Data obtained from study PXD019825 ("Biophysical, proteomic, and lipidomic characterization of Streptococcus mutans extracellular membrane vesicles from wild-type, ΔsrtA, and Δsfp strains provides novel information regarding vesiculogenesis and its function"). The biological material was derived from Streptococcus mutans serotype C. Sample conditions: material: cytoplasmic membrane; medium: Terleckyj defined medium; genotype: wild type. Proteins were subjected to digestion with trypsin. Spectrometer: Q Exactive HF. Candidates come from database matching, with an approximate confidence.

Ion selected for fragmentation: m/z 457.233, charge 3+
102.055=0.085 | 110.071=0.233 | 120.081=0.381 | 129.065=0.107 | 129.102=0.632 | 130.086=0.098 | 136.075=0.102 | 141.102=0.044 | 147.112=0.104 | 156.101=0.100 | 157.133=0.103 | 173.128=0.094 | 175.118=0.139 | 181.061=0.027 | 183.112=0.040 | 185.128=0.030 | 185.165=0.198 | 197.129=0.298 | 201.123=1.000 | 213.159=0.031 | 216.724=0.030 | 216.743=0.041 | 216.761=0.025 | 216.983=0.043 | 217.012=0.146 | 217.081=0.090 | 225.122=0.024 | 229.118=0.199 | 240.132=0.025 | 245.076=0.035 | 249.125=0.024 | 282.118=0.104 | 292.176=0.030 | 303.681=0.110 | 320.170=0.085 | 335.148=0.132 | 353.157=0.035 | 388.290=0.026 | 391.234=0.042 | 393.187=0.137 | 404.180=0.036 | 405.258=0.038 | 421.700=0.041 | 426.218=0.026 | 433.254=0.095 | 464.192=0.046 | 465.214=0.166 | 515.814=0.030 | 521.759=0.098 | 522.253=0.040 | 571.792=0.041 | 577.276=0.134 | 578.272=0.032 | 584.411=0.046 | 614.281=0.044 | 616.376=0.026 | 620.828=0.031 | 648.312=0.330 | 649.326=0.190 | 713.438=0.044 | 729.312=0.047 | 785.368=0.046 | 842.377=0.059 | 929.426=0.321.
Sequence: DIVISGHAIEC[+57.0215]R
Estimated confidence: near certain, 99%
PTMs: carbamidomethylation on C11
Elemental formula: C57H96N18O19S
Calculated mass: 1368.6820 Da
Intensity explained: 50%
Bond coverage: 10 of 11
Taxon: Streptococcus mutans
Residues whose order the peaks leave open: D1-I2
Annotated peaks:
102.055=0.085 "E immonium" | 110.071=0.233 "H immonium" | 120.081=0.381 "?" | 129.065=0.107 "?" | 129.102=0.632 "?" | 130.086=0.098 "?" | 136.075=0.102 "?" | 141.102=0.044 "?" | 147.112=0.104 "?" | 156.101=0.100 "?" | 157.133=0.103 "int. AI-CO" | 173.128=0.094 "?" | 175.118=0.139 "y1" | 181.061=0.027 "?" | 183.112=0.040 "?" | 185.128=0.030 "int. AI" | 185.165=0.198 "int. IV-CO" | 197.129=0.298 "?" | 201.123=1.000 "a2" | 213.159=0.031 "int. IV" | 216.724=0.030 "?" | 216.743=0.041 "?" | 216.761=0.025 "?" | 216.983=0.043 "?" | 217.012=0.146 "?" | 217.081=0.090 "?" | 225.122=0.024 "?" | 229.118=0.199 "b2" | 240.132=0.025 "?" | 245.076=0.035 "?" | 249.125=0.024 "?" | 282.118=0.104 "int. SGH" | 292.176=0.030 "?" | 303.681=0.110 "?" | 320.170=0.085 "?" | 335.148=0.132 "y2" | 353.157=0.035 "int. SGHA" | 388.290=0.026 "?" | 391.234=0.042 "?" | 393.187=0.137 "y6++" | 404.180=0.036 "?" | 405.258=0.038 "?" | 421.700=0.041 "y7++" | 426.218=0.026 "?" | 433.254=0.095 "?" | 464.192=0.046 "y3" | 465.214=0.166 "y8++" | 515.814=0.030 "?" | 521.759=0.098 "y9++" | 522.253=0.040 "?" | 571.792=0.041 "?" | 577.276=0.134 "y4" | 578.272=0.032 "?" | 584.411=0.046 "?" | 614.281=0.044 "?" | 616.376=0.026 "?" | 620.828=0.031 "?" | 648.312=0.330 "y5" | 649.326=0.190 "?" | 713.438=0.044 "?" | 729.312=0.047 "?" | 785.368=0.046 "y6" | 842.377=0.059 "?" | 929.426=0.321 "y8".